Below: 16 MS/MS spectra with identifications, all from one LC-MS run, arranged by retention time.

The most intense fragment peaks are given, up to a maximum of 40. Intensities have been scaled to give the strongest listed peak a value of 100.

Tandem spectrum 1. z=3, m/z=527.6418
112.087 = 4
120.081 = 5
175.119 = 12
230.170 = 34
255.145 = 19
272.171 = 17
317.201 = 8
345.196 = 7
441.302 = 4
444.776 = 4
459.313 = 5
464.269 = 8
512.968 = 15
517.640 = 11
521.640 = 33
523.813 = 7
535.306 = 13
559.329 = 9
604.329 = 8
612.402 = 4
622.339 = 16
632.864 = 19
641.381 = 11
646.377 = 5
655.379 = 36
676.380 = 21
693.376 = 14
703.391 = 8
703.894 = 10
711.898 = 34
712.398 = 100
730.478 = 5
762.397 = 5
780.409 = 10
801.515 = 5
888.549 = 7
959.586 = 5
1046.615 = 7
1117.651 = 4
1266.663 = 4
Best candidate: (tmt)-SFASASATK(tmt)PR
Match probability: 0.99
PTMs: a TMT 6/10/11-plex tag on the N-terminus and a TMT 6/10/11-plex tag on K9
Elemental formula: C64[13C]8H119N17[15N]2O20
Interpreted peaks: b9++ at 655.379 | cleaved tag at 230.170 | precursor-H2O+++ at 521.640 | y10++ at 632.864 | y2-NH3 at 255.145 | y2 at 272.171 | b4 at 622.339 | b5 at 693.376 | b3 at 535.306 | y1 at 175.119 | b6 at 780.409 | y9++ at 559.329 | b1 at 317.201 | b4-H2O at 604.329 | b2 at 464.269 | y6 at 888.549 | y8++ at 523.813 | y8 at 1046.615 | b6-H2O at 762.397 | y4 at 730.478 | immonium F at 120.081 | TK(tmt) internal at 459.313 | b9-H2O++ at 646.377 | y5 at 801.515 | y7 at 959.586 | y3-NH3 at 612.402 | y9 at 1117.651 | immonium R-NH3 at 112.087 | TK(tmt)-H2O internal at 441.302 | y6++ at 444.776

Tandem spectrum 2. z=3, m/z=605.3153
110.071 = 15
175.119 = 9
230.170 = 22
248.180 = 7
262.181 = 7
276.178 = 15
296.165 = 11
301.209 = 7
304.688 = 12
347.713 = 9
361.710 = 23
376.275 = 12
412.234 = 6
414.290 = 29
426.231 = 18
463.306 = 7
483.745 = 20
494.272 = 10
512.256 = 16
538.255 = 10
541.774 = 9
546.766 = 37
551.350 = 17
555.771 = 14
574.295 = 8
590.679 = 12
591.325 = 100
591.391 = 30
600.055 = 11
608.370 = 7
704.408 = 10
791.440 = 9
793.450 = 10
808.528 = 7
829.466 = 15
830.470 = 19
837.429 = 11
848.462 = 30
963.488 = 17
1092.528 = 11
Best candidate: (tmt)-ALHGNEDGSIPATFR
Match probability: 0.99
PTMs: a TMT 6/10/11-plex tag on the N-terminus
Elemental formula: C76[13C]4H125N22[15N]O25
Interpreted peaks: y5 at 591.325 | y10++ at 546.766 | y8 at 848.462 | b2 at 414.290 | b5++ at 361.710 | cleaved tag at 230.170 | b7++ at 483.745 | b6++ at 426.231 | y9 at 963.488 | b3 at 551.350 | b8++ at 512.256 | immonium H at 110.071 | b3++ at 276.178 | b9++ at 555.771 | b4++ at 304.688 | y10 at 1092.528 | y5++ at 296.165 | y6 at 704.408 | y4 at 494.272 | y10-NH3++ at 538.255 | y7 at 791.440 | y1 at 175.119 | y5-NH3 at 574.295 | b1 at 301.209 | b4 at 608.370

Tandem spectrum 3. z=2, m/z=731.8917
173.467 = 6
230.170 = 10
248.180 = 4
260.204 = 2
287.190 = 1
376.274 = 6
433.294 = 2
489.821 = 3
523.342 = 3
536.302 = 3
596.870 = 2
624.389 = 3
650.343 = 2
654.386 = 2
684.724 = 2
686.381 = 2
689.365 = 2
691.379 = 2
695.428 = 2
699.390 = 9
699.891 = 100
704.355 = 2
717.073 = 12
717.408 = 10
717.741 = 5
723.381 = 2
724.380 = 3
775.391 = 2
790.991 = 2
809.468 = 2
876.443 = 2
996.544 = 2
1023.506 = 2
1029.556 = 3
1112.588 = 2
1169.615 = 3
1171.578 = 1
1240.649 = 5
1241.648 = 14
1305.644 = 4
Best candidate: (tmt)-GM(ox)GYNATFK(tmt)
Match probability: 0.90
PTMs: a TMT 6/10/11-plex tag on the N-terminus, oxidation on M2 and a TMT 6/10/11-plex tag on K9
Elemental formula: C60[13C]8H105N13[15N]2O18S
Interpreted peaks: precursor-CH4SO++ at 699.891 | cleaved tag at 230.170 | y1 at 376.274 | y7 at 1029.556 | y2 at 523.342 | y3 at 624.389 | b5-CH4SO at 704.355 | y4 at 695.428 | b7-CH4SO at 876.443 | y5 at 809.468 | precursor-NH3++ at 723.381 | b8-CH4SO at 1023.506 | y8-CH4SO at 1112.588 | b6-CH4SO at 775.391 | b1 at 287.190

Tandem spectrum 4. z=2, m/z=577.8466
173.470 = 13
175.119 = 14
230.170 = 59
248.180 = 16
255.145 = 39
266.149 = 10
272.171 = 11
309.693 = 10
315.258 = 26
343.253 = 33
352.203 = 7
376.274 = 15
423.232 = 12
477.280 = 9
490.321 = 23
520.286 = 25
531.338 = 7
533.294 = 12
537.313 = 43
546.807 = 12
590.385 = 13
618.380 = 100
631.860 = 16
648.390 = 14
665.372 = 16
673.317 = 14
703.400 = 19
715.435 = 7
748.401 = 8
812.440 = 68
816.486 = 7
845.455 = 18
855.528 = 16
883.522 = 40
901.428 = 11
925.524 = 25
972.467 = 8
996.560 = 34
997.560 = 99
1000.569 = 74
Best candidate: (tmt)-IFQPPAPR
Match probability: 0.99
PTMs: a TMT 6/10/11-plex tag on the N-terminus
Elemental formula: C52[13C]4H88N13[15N]O12
Interpreted peaks: b3 at 618.380 | y7 at 812.440 | cleaved tag at 230.170 | y5 at 537.313 | b6 at 883.522 | y2-NH3 at 255.145 | b1 at 343.253 | a1 at 315.258 | y5-NH3 at 520.286 | b2 at 490.321 | y6 at 665.372 | a6 at 855.528 | y1 at 175.119 | a3 at 590.385 | y4-NH3 at 423.232 | y2 at 272.171 | PPA internal at 266.149 | b4 at 715.435

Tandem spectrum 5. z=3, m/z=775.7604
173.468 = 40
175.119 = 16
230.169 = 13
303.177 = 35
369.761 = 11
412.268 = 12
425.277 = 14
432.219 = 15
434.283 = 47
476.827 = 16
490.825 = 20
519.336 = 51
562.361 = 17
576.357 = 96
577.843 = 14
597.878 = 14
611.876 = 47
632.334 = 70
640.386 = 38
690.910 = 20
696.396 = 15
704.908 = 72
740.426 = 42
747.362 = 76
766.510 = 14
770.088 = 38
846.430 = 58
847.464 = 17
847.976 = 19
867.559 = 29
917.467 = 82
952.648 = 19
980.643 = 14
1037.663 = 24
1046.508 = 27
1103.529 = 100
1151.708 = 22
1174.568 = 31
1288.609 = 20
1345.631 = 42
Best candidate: (tmt)-RPAIVTIGNAGEAVDTVEQR
Match probability: 0.99
PTMs: a TMT 6/10/11-plex tag on the N-terminus
Elemental formula: C96[13C]4H170N29[15N]O33
Interpreted peaks: y10 at 1103.529 | b9++ at 576.357 | y8 at 917.467 | y6 at 747.362 | b12++ at 704.908 | y5 at 632.334 | y7 at 846.430 | b8++ at 519.336 | b6++ at 434.283 | b10++ at 611.876 | b13++ at 740.426 | y13 at 1345.631 | precursor-NH3+++ at 770.088 | b11++ at 640.386 | y2 at 303.177 | y11 at 1174.568 | b6 at 867.559 | y9 at 1046.508 | b8 at 1037.663 | b9 at 1151.708 | b7++ at 490.825 | y12 at 1288.609 | a7 at 952.648 | y1 at 175.119 | y3 at 432.219 | b12-NH3++ at 696.396 | b7 at 980.643 | b6-H2O++ at 425.277 | b5 at 766.510 | cleaved tag at 230.169

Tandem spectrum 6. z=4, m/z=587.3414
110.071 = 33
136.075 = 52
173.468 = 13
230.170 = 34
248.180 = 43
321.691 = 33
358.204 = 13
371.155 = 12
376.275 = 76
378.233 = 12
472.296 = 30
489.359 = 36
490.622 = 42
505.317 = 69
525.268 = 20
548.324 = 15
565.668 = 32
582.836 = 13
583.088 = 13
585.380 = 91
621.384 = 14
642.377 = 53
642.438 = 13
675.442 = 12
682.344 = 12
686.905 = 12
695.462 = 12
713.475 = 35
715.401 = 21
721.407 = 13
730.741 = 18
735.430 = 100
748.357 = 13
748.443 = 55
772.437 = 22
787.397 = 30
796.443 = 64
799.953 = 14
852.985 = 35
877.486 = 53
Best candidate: (tmt)-EILYEPMK(tmt)ELHEK(tmt)
Match probability: 0.90
PTMs: a TMT 6/10/11-plex tag on the N-terminus, a TMT 6/10/11-plex tag on K8 and a TMT 6/10/11-plex tag on K13
Elemental formula: C99[13C]12H179N20[15N]3O29S
Interpreted peaks: y8++ at 735.430 | b3 at 585.380 | y1 at 376.275 | y2 at 505.317 | b9++ at 796.443 | b4 at 748.443 | b5 at 877.486 | y3 at 642.377 | immonium Y at 136.075 | y8+++ at 490.622 | b10++ at 852.985 | cleaved tag at 230.170 | y3++ at 321.691 | immonium H at 110.071 | b2 at 472.296 | EPMK(tmt) internal at 715.401 | y6++ at 621.384 | y9++ at 799.953 | precursor-NH3++++ at 583.088 | precursor-H2O++++ at 582.836 | y7++ at 686.905 | y4++ at 378.233

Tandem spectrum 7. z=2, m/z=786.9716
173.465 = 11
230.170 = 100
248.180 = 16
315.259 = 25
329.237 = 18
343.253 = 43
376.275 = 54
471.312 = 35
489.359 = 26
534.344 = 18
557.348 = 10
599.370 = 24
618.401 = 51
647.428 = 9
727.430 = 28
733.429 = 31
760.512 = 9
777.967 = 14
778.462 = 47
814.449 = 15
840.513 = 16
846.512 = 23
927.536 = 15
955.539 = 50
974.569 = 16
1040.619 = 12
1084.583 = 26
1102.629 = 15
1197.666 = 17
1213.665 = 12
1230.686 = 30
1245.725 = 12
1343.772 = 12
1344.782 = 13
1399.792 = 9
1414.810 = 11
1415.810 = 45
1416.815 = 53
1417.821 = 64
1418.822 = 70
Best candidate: (tmt)-IQQQIDELK(tmt)
Match probability: 0.99
PTMs: a TMT 6/10/11-plex tag on the N-terminus and a TMT 6/10/11-plex tag on K9
Elemental formula: C64[13C]8H123N15[15N]2O21
Interpreted peaks: cleaved tag at 230.170 | y1 at 376.275 | y3 at 618.401 | b6 at 955.539 | precursor-NH3++ at 778.462 | b1 at 343.253 | b2 at 471.312 | y4 at 733.429 | y8 at 1230.686 | b4 at 727.430 | b7 at 1084.583 | y2 at 489.359 | a1 at 315.259 | b3 at 599.370 | y5 at 846.512 | b8 at 1197.666 | b5 at 840.513 | y6 at 974.569 | y7 at 1102.629 | precursor-H2O++ at 777.967 | y8-NH3 at 1213.665

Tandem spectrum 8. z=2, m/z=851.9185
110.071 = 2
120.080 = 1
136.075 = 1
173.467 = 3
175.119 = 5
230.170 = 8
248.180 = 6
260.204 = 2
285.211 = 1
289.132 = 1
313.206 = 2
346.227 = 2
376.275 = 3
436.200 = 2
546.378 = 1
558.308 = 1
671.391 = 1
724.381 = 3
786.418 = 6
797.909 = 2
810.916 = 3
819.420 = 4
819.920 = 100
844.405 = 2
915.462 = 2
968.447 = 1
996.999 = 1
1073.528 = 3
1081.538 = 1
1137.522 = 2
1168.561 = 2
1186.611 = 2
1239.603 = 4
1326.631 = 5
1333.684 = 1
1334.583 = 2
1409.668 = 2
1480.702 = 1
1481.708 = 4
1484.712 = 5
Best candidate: (tmt)-M(ox)SASIDESAIFMR
Match probability: 0.90
PTMs: a TMT 6/10/11-plex tag on the N-terminus and oxidation on M1
Elemental formula: C69[13C]4H120N17[15N]O24S2
Interpreted peaks: precursor-CH4SO++ at 819.920 | cleaved tag at 230.170 | b6-CH4SO at 786.418 | y1 at 175.119 | y12 at 1326.631 | y11 at 1239.603 | y6 at 724.381 | b9-CH4SO at 1073.528 | y10 at 1168.561 | b9 at 1137.522 | b10-CH4SO at 1186.611 | y3-NH3 at 436.200 | b7-CH4SO at 915.462 | b4-CH4SO at 558.308 | b11-CH4SO at 1333.684 | y8 at 968.447 | y2-NH3 at 289.132 | y9 at 1081.538 | immonium F at 120.080 | b5-CH4SO at 671.391

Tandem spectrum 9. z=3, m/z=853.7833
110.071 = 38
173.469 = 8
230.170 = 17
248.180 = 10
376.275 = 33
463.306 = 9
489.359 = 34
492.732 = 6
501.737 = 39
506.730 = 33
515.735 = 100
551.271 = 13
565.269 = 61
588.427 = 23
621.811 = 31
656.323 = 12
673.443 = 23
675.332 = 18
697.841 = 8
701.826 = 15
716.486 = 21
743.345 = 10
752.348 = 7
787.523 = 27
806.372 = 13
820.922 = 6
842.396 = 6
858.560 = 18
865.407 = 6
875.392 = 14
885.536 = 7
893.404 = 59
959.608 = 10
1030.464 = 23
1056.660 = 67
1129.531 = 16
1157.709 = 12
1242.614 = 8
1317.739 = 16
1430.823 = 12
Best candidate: (tmt)-LGC(cam)DMSHVIC(cam)TPTAAQVIK(tmt)
Match probability: 0.99
PTMs: a TMT 6/10/11-plex tag on the N-terminus, carbamidomethylation on C3, carbamidomethylation on C10 and a TMT 6/10/11-plex tag on K19
Elemental formula: C104[13C]8H189N27[15N]2O32S3
Interpreted peaks: b7++ at 515.735 | y8 at 1056.660 | b8++ at 565.269 | b6 at 893.404 | immonium H at 110.071 | y2 at 489.359 | y1 at 376.275 | b7-H2O++ at 506.730 | b9++ at 621.811 | y5 at 787.523 | y3 at 588.427 | b7 at 1030.464 | y4 at 716.486 | b4 at 675.332 | y6 at 858.560 | cleaved tag at 230.170 | y10 at 1317.739 | b8 at 1129.531 | b10++ at 701.826 | b6-H2O at 875.392 | b5 at 806.372 | y9 at 1157.709 | y11 at 1430.823 | y7 at 959.608 | b11-H2O++ at 743.345 | b9 at 1242.614 | b11++ at 752.348 | a6 at 865.407 | b13-H2O++ at 842.396

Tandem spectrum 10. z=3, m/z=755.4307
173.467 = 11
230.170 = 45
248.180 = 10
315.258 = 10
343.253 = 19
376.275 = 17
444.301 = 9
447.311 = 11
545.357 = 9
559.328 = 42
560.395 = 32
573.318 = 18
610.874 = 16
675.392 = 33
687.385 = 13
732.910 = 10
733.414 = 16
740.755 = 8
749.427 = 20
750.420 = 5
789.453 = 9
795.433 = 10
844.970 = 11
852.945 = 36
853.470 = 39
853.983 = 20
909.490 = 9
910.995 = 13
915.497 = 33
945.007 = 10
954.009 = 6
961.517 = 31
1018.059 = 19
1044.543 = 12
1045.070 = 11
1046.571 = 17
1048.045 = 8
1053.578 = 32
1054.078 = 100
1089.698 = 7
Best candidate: (tmt)-LTDQLDEMGK(tmt)DLAK(tmt)
Match probability: 0.99
PTMs: a TMT 6/10/11-plex tag on the N-terminus, a TMT 6/10/11-plex tag on K10 and a TMT 6/10/11-plex tag on K14
Elemental formula: C90[13C]12H173N20[15N]3O31S
Interpreted peaks: cleaved tag at 230.170 | b3 at 559.328 | b11++ at 852.945 | y8++ at 675.392 | b6 at 915.497 | y3 at 560.395 | y13++ at 961.517 | precursor-H2O+++ at 749.427 | b1 at 343.253 | y1 at 376.275 | y7++ at 610.874 | y9++ isotope at 733.414 | y12++ at 910.995 | b4 at 687.385 | b7 at 1044.543 | y11-NH3++ at 844.970 | y2 at 447.311 | b13++ at 945.007 | b10++ at 795.433 | a1 at 315.258 | y9++ at 732.910 | b12++ at 909.490 | b2 at 444.301 | y6++ at 545.357 | y10++ at 789.453 | y6 at 1089.698

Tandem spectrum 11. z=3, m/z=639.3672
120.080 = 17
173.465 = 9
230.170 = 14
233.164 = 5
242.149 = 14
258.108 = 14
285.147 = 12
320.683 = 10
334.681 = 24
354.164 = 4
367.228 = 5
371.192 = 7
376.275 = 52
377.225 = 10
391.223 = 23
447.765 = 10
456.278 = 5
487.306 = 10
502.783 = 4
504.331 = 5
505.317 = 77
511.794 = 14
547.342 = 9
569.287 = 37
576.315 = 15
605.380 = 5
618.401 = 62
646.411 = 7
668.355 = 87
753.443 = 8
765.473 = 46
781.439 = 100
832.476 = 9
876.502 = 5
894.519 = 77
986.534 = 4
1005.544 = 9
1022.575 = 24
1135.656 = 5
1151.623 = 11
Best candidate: (tmt)-HSDVILQEFLEK(tmt)
Match probability: 0.99
PTMs: a TMT 6/10/11-plex tag on the N-terminus and a TMT 6/10/11-plex tag on K12
Elemental formula: C82[13C]8H144N18[15N]2O25
Interpreted peaks: b5 at 781.439 | b4 at 668.355 | y2 at 505.317 | b6 at 894.519 | y3 at 618.401 | y1 at 376.275 | y4 at 765.473 | b3 at 569.287 | b4++ at 334.681 | b7 at 1022.575 | b5++ at 391.223 | immonium F at 120.080 | b8++ at 576.315 | b7++ at 511.794 | LQ internal at 242.149 | cleaved tag at 230.170 | QE internal at 258.108 | b3++ at 285.147 | b8 at 1151.623 | b6++ at 447.765 | y2-H2O at 487.306 | a5 at 753.443 | LQE internal at 371.192 | y7 at 1135.656 | b1 at 367.228 | b7-H2O++ at 502.783
Likely co-fragmented peptide: (tmt)-FGIVEGLM(ox)TTVHSYTATQK(tmt) [z=4] - y2 at 504.331 | b3 at 547.342 | y3 at 605.380 | b4 at 646.411 | b6 at 832.476

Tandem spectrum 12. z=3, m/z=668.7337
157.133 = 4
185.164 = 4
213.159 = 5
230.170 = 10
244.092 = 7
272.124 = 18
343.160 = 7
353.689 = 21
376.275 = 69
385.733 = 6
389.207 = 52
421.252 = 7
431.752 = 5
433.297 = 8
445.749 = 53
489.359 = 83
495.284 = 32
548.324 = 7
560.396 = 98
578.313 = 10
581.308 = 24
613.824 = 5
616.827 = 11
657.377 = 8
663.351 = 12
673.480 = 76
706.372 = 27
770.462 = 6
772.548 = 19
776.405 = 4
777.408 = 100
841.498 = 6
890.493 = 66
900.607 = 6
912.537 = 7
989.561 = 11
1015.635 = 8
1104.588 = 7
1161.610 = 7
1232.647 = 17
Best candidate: (tmt)-QGYQAIVDGAVLAIK(tmt)
Match probability: 0.99
PTMs: a TMT 6/10/11-plex tag on the N-terminus and a TMT 6/10/11-plex tag on K15
Elemental formula: C86[13C]8H156N20[15N]2O25
Interpreted peaks: b5 at 777.408 | y3 at 560.396 | y2 at 489.359 | y4 at 673.480 | y1 at 376.275 | b6 at 890.493 | b4 at 706.372 | y5 at 772.548 | VDG internal at 272.124 | b10 at 1232.647 | b7 at 989.561 | b3 at 578.313 | cleaved tag at 230.170 | y8 at 1015.635 | VDGA internal at 343.160 | b9 at 1161.610 | DGA internal at 244.092 | b8 at 1104.588 | y7 at 900.607 | IV internal at 213.159 | IV-CO internal at 185.164
Likely co-fragmented peptide: (tmt)-NAELLAAVESLDNGK(tmt) [z=3] - y2 at 433.297 | b4 at 657.377 | b5 at 770.462 | b6 at 841.498 | b7 at 912.537

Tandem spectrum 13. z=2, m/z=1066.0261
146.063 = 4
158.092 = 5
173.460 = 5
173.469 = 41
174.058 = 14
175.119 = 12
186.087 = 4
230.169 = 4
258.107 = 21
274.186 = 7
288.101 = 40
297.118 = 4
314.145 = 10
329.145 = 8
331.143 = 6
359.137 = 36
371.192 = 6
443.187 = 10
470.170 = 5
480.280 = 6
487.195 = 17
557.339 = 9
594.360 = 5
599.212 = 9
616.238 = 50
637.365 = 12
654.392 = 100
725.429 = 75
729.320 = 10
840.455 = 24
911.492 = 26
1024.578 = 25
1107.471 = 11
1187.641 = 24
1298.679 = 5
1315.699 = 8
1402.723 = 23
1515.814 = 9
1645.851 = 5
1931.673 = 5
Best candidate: (ac)-MNAQELSQYLADAPPSVVR
Match probability: 0.99
PTMs: acetylation on the N-terminus
Elemental formula: C92H147N25O31S
Interpreted peaks: y6 at 654.392 | y7 at 725.429 | b5 at 616.238 | b2 at 288.101 | b3 at 359.137 | y9 at 911.492 | y10 at 1024.578 | y8 at 840.455 | y11 at 1187.641 | y13 at 1402.723 | QE internal at 258.107 | b4 at 487.195 | b1 at 174.058 | y1 at 175.119 | y6-NH3 at 637.365 | b9 at 1107.471 | NAQE internal at 443.187 | b6 at 729.320 | NAQ internal at 314.145 | y14 at 1515.814 | b5-NH3 at 599.212 | y5 at 557.339 | y12 at 1315.699 | AQE internal at 329.145 | y2 at 274.186 | a3 at 331.143 | QEL internal at 371.192 | PPSVV internal at 480.280 | y1-NH3 at 158.092 | y12-NH3 at 1298.679 | b4-NH3 at 470.170 | a1 at 146.063 | NA internal at 186.087

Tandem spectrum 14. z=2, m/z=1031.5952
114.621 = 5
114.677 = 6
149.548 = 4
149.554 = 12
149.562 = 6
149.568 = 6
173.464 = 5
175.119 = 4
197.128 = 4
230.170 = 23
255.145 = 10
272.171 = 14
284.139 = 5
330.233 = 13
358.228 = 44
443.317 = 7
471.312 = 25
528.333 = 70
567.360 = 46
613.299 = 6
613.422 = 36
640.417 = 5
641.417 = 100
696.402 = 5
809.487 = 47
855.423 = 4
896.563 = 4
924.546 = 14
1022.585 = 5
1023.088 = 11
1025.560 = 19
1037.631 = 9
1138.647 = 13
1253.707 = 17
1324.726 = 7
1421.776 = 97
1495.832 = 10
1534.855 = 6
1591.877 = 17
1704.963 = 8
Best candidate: (tmt)-QLGLPWITDIEPVVPR
Match probability: 0.99
PTMs: a TMT 6/10/11-plex tag on the N-terminus
Elemental formula: C94[13C]4H157N22[15N]O25
Interpreted peaks: b4 at 641.417 | y12 at 1421.776 | b3 at 528.333 | y7 at 809.487 | y5 at 567.360 | b1 at 358.228 | a4 at 613.422 | b2 at 471.312 | cleaved tag at 230.170 | y9 at 1025.560 | y14 at 1591.877 | b9 at 1253.707 | b6 at 924.546 | y2 at 272.171 | y10 at 1138.647 | a1 at 330.233 | precursor-NH3++ at 1023.088 | y2-NH3 at 255.145 | b11 at 1495.832 | b7 at 1037.631 | y15 at 1704.963 | a2 at 443.317 | y11 at 1324.726 | PWITD internal at 613.299 | y13 at 1534.855 | PW internal at 284.139 | precursor-H2O++ at 1022.585 | y6 at 696.402 | PV internal at 197.128 | y1 at 175.119

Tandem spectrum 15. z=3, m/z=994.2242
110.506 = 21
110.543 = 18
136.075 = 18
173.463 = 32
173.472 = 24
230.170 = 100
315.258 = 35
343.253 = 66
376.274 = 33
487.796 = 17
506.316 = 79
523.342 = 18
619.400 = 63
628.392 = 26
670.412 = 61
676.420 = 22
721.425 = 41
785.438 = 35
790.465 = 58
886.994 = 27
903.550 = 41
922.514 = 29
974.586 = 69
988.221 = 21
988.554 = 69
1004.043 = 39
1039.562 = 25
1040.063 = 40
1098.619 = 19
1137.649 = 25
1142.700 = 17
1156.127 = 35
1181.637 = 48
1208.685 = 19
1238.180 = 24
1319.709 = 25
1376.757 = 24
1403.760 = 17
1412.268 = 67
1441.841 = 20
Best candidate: (tmt)-LYIGNLAYATTEGELK(tmt)DFFK(tmt)
Match probability: 0.99
PTMs: a TMT 6/10/11-plex tag on the N-terminus, a TMT 6/10/11-plex tag on K16 and a TMT 6/10/11-plex tag on K20
Elemental formula: C132[13C]12H221N26[15N]3O38
Interpreted peaks: cleaved tag at 230.170 | b2 at 506.316 | precursor-NH3+++ at 988.554 | b7 at 974.586 | b1 at 343.253 | b3 at 619.400 | y3 at 670.412 | b5 at 790.465 | y17++ at 1181.637 | y8++ at 721.425 | b6 at 903.550 | y14++ isotope at 1040.063 | y13++ at 1004.043 | b17++ at 1156.127 | a1 at 315.258 | y4 at 785.438 | y1 at 376.274 | y12++ at 922.514 | y11++ at 886.994 | y6++ at 628.392 | y19++ at 1319.709 | y14++ at 1039.562 | b8 at 1137.649 | y18++ at 1238.180 | b4 at 676.420 | precursor-H2O+++ at 988.221 | y8 at 1441.841 | b16++ at 1098.619 | b9 at 1208.685 | y2 at 523.342 | immonium Y at 136.075 | y5 at 1142.700

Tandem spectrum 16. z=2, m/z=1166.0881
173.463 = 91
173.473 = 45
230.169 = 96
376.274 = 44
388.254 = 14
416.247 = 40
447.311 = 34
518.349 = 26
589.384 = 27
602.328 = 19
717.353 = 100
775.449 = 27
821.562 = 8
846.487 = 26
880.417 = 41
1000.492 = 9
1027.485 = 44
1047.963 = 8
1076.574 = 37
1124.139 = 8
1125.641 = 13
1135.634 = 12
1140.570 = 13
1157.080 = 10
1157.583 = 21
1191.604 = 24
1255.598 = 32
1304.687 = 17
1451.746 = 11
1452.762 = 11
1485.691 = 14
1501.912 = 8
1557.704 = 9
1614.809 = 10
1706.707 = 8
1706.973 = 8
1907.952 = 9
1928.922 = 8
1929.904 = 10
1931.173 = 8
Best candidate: (tmt)-WWDYFLDTEAGEAAAK(tmt)
Match probability: 0.99
PTMs: a TMT 6/10/11-plex tag on the N-terminus and a TMT 6/10/11-plex tag on K16
Elemental formula: C104[13C]8H157N21[15N]2O31
Interpreted peaks: b3 at 717.353 | cleaved tag at 230.169 | y1 at 376.274 | b5 at 1027.485 | b4 at 880.417 | b1 at 416.247 | y9 at 1076.574 | y2 at 447.311 | b7 at 1255.598 | y4 at 589.384 | y6 at 775.449 | y7 at 846.487 | y3 at 518.349 | y10 at 1191.604 | precursor-H2O++ isotope at 1157.583 | b2 at 602.328 | y11 at 1304.687 | a1 at 388.254 | b9 at 1485.691 | b6 at 1140.570 | y12 at 1451.746 | y13 at 1614.809 | precursor-H2O++ at 1157.080

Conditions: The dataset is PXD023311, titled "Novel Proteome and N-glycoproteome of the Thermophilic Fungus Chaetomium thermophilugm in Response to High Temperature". The sample was obtained from Thermochaetoides thermophila. Experimental condition: strain: CGMCC 3.17990; material: mycelium; medium: CCM medium; time: 3 days growth; temperature: 30, 50 and 55 °C mixed in one TMT set; fraction: 16. Peptides were generated by digestion with trypsin. For these measurements the instrument was Q Exactive Plus and fragmentation was done by HCD.